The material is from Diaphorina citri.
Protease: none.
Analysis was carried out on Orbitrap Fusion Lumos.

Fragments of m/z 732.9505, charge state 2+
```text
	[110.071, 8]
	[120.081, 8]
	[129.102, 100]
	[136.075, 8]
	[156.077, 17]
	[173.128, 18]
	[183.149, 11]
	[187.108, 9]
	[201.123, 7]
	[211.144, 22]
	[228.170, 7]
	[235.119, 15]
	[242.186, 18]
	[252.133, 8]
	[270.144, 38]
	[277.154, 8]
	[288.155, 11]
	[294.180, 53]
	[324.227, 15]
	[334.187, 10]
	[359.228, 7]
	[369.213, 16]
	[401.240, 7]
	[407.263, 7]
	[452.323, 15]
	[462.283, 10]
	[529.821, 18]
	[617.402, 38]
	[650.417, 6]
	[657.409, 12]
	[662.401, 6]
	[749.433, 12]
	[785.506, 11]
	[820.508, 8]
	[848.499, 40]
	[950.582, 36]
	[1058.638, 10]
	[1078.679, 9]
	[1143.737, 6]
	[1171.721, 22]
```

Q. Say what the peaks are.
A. 294.180 y2 +KF, 407.263 y3 +I, 617.402 y5 +PL, 950.582 y8 +PHV, 1078.679 y9 +K, 187.108 b2 +VS, 288.155 b3 +T, 749.433 b7, 848.499 b8 +V, 1058.638 b10 +PL, 529.821 b10^2, 1171.721 b11 +I, 650.417 b12^2 +K, 277.154 y2-17, 270.144 b3-18, 369.213 b4-18, 820.508 a8, 173.128 internal TV-28, 183.149 internal PL-28, 201.123 internal TV, 211.144 internal PL, 228.170 internal VK, 235.119 internal PH, 242.186 internal IK, 324.227 internal PLI, 334.187 internal PHV, 452.323 internal PLIK, 462.283 internal VKPH, 657.409 internal PHVPLI, 110.071 imm H, 120.081 imm F

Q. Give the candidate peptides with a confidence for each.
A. VSTVKPHVPLIKF - 99%